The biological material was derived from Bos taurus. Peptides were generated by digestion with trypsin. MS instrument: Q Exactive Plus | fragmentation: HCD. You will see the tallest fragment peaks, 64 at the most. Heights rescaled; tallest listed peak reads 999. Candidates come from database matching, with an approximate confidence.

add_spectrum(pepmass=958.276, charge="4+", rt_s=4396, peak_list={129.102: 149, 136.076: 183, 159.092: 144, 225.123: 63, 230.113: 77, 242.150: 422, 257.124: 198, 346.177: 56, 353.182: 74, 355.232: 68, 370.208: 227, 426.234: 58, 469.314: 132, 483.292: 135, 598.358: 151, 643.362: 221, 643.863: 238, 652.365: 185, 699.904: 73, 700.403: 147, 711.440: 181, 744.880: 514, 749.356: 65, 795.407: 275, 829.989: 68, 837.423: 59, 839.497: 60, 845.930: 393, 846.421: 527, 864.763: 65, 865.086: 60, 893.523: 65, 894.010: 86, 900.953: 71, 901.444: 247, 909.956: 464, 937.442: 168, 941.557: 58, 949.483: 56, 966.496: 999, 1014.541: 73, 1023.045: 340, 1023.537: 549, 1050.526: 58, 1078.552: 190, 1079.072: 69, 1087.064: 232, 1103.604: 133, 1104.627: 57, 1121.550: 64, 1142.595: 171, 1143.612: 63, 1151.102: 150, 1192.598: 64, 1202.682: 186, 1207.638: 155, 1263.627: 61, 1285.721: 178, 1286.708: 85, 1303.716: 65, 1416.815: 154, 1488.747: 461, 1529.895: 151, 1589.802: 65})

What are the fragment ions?
749.36 (y6), 937.44 (y8), 1050.53 (y9), 1121.55 (y10), 1192.60 (y11), 1263.63 (y12), 1488.75 (y14), 744.88 (y14++), 1589.80 (y15), 795.41 (y15++), 845.93 (y16++), 909.96 (y17++), 966.50 (y18++), 1023.05 (y19++), 1087.06 (y20++), 1151.10 (y21++), 1207.64 (y22++), 469.31 (b4), 598.36 (b5), 711.44 (b6), 839.50 (b7), 1103.60 (b9), 1202.68 (b10), 1303.72 (b11), 652.37 (b11++), 1416.82 (b12), 1529.90 (b13), 893.52 (b15++), 129.10 (y1-H2O), 837.42 (y16-NH3++), 900.95 (y17-H2O++), 901.44 (y17-NH3++), 1014.54 (y19-NH3++), 1078.55 (y20-NH3++), 1142.60 (y21-NH3++), 1285.72 (b11-H2O), 1286.71 (b11-NH3), 643.36 (b11-H2O++), 643.86 (b11-NH3++), 699.90 (b12-H2O++), 700.40 (b12-NH3++), 230.11 (int. QT), 242.15 (int. IQ), 257.12 (int. QQ), 355.23 (int. ILQ), 370.21 (int. LQQ), 483.29 (int. ILQQ), 136.08 (immonium Y), 1023.54 (y19++ isotope)

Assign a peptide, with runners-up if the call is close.
KNLLEIQTYVTILQQIIQTTPQAAAITSGMREEK (99%)

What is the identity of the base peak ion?
Ion: y18++. m/z: 966.496. Corresponds to the last 18 residues (IQTTPQAAAITSGMREEK), charge 2+.

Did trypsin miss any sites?
The sequence shows 2: after K1 and R31.